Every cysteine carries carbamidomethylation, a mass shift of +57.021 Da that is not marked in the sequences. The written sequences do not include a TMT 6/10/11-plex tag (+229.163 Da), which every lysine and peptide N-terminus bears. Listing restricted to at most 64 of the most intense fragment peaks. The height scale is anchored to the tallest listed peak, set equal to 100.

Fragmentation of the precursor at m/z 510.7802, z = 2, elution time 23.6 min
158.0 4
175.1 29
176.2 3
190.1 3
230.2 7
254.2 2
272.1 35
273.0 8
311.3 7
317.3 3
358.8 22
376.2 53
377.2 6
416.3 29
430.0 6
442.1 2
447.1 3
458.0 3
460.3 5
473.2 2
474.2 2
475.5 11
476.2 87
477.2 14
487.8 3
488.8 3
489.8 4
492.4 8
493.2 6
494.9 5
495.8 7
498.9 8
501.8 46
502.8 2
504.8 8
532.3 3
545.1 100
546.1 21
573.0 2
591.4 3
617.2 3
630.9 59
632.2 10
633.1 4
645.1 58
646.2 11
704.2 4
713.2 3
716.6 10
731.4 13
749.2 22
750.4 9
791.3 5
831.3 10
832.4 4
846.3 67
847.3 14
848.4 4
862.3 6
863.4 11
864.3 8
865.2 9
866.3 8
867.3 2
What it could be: {"SLDSVDR": "very likely, 95%"}
Mods: only the fixed ones; Elemental formula: C39[13C]4H74N11[15N]O16; Mass error: +0.8 ppm; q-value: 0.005
Peaks accounted for:
b3+	545.1
y4+	476.2
b6+	846.3
precursor-H2O++	501.8
y1+	175.1
b3+ iso1	546.1
b6+ iso1	847.3
y4+ iso1	477.2
b5+	731.4
y1-NH3+	158.0
y6+	704.2
b1+	317.3
b5-H2O+	713.2

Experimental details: Species listed for the study: Homo sapiens and Mus musculus. Sample details: material: hippocampus; tmt channels: Ubqln2 knockout and wild type littermates mixed; method: TMT10-plex SPS-MS3, Orbitrap Fusion; fraction: 8. The digest was prepared with trypsin. The fragments were produced by CID. MS2 resolution: low (0.5 m/z tolerance).